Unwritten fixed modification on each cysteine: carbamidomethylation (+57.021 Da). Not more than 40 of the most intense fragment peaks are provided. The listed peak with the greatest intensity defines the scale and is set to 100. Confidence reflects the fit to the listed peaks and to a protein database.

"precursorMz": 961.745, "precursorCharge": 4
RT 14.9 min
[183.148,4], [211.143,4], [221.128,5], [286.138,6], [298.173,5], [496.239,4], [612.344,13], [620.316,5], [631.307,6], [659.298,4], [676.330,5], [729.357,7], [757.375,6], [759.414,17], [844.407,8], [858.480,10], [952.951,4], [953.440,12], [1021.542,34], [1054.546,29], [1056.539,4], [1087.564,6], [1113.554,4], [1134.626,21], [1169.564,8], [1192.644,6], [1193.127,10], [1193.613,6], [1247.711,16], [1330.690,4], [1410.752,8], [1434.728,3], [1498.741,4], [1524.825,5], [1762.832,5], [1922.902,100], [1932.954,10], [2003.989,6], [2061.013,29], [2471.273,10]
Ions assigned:
mz,ion
620.32,y6
757.38,y7
1054.55,y10
1169.56,y11
1498.74,y14
1762.83,y16
1932.95,y18
2003.99,y19
2061.01,y20
1087.56,y21^2
2471.27,y24
844.41,b9
729.36,b8-H2O
1113.55,b12-H2O
221.13,a2
298.17,SLP internal
Top hit: TFGPSGSLPSLSLESPLLGAGIYTSNKDPISHSGGMLR (confidence 90%)
Formula: C169H271N45O55S | Calculated monoisotopic mass: 3842.9513 Da | Explained intensity: 32% | Backbone bonds with an ion: 12 of 37 | Observed mass: 3842.951 Da | Order not fixed by the main ion series: T1-P9, S10-E14, S15-L17, G21-I22, Y23-T24, S25-K27, P29-S31, S33-R38

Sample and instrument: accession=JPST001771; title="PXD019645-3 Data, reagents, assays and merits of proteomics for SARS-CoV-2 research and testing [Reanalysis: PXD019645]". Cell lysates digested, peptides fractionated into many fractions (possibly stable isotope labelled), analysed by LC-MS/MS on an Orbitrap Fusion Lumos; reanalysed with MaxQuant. Peptides were produced with trypsin as the protease. Note that the instrument was Orbitrap Fusion Lumos.